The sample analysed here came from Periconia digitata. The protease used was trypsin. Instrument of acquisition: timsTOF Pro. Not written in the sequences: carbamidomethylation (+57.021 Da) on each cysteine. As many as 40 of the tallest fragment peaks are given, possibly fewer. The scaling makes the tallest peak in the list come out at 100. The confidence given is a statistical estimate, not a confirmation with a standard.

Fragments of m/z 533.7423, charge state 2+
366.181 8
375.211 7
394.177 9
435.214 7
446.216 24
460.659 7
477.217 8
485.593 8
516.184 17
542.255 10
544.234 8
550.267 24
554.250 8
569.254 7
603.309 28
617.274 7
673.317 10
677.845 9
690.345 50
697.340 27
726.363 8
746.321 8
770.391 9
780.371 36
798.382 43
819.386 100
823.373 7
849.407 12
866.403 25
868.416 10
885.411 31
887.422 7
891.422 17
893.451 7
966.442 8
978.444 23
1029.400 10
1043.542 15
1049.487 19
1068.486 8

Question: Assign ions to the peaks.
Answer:
* 673.317 = y6
* 394.177 = b5
* 550.267 = b7
* 697.340 = b8
* 798.382 = b9
* 885.411 = b10
* 780.371 = b9-H2O
* 770.391 = a9

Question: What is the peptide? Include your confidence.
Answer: GAGAHGVFTSY (99%)

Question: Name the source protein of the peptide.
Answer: Catalase (PDIGIT_LOCUS8068, A0A9W4UIM9), residues 114 to 124.

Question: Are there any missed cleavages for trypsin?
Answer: Missed sites: 0.

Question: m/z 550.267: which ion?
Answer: At m/z 550.267: b7, corresponding to the first 7 residues (GAGAHGV), charge 1+.